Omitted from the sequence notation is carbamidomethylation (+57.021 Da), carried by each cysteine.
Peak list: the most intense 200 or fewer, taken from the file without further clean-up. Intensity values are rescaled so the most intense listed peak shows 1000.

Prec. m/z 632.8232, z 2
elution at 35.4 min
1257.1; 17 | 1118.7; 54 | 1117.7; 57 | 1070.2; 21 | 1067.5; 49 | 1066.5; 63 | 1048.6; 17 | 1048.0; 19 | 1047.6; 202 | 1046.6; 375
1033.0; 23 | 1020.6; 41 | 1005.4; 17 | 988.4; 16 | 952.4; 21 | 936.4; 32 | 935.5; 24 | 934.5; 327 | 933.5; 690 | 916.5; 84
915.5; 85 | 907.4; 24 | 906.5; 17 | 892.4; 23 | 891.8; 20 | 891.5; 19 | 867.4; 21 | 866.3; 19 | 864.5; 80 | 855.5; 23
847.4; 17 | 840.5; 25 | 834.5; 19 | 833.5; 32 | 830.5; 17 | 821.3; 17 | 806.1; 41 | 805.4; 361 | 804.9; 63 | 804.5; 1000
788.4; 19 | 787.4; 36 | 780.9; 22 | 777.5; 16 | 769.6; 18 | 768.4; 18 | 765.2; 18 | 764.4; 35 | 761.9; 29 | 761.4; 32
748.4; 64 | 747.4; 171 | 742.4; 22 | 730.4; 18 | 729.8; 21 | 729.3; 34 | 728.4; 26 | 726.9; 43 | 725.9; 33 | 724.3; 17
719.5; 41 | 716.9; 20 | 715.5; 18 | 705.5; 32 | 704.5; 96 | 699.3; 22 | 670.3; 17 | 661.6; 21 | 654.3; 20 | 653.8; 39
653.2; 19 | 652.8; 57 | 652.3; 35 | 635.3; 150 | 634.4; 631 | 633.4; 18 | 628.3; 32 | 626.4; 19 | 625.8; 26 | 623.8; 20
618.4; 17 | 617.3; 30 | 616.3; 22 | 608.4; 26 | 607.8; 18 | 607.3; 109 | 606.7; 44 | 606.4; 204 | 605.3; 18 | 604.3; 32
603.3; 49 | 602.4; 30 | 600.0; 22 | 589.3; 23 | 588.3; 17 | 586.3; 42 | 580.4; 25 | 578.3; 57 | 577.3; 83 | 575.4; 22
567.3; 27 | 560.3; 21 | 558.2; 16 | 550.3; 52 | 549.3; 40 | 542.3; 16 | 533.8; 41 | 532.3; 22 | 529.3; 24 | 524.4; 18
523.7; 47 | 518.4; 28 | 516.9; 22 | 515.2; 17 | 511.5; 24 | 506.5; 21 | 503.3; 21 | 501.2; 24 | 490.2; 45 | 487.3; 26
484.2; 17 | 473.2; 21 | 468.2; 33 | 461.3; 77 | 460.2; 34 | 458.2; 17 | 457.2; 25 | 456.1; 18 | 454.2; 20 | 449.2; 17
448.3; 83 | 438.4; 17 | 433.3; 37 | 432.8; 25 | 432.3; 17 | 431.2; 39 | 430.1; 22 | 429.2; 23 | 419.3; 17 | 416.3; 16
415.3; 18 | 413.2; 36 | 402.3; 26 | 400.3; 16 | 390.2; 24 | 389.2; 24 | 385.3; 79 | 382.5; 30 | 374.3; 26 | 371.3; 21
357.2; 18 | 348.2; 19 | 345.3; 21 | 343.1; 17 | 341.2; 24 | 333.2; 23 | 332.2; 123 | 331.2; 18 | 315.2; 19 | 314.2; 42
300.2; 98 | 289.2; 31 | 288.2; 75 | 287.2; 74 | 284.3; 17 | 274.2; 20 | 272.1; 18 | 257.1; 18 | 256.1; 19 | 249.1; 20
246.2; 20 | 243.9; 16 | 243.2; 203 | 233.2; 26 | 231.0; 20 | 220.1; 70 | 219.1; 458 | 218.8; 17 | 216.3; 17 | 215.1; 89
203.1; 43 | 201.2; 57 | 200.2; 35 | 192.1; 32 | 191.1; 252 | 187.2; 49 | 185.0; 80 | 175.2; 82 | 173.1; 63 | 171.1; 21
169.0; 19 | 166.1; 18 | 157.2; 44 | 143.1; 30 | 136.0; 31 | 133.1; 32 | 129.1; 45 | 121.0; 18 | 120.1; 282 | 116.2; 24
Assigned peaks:
ion	m/z
y1+ +R	175.2
y2+ +L	288.2
y3+ +C	448.3
y4+ +E	577.3
y6+ +LG	747.4
y7+ +G	804.5
y8+ +E	933.5
y9+ +L	1046.6
y10+ +A	1117.7
b2+ +FA	219.1
b3+ +L	332.2
b4+ +E	461.3
b5+ +G	518.4
y1-H2O+	157.2
y3-NH3+	431.2
y4-NH3+	560.3
y5-H2O+	616.3
y7-NH3+	787.4
y8-H2O+	915.5
b2-H2O+	201.2
b3-H2O+	314.2
a2+	191.1
a4+	433.3
y3+ iso1	449.2
y6+ iso1	748.4
y7-NH3+ iso1	788.4
y8+ iso1	934.5
y9+ iso1	1047.6
Possible sequences:
1) FALEGLGECLR	99%
Modifications: only the fixed ones; Chemical formula: C55H89N15O17S; Theoretical neutral mass: 1263.6282 Da; Precursor error: +2.9 ppm; Explained intensity: 40%; Backbone bonds with an ion: 9 of 10; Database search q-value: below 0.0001; From protein: Short-chain dehydrogenase/reductase SDR (Nmar_1321, A9A2H8); Precursor neutral mass: 1263.632 Da; Residues the ladder does not order: L6-G7

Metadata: The analysed material came from Nitrosopumilus maritimus SCM1. Sample conditions: strain: SCM1; material: whole cells; medium: trace metal clean medium with 1 mM ammonia. Proteolytic enzyme: trypsin. Mass spectrometer: Orbitrap Fusion. Fragment m/z values are accurate only to about 0.5.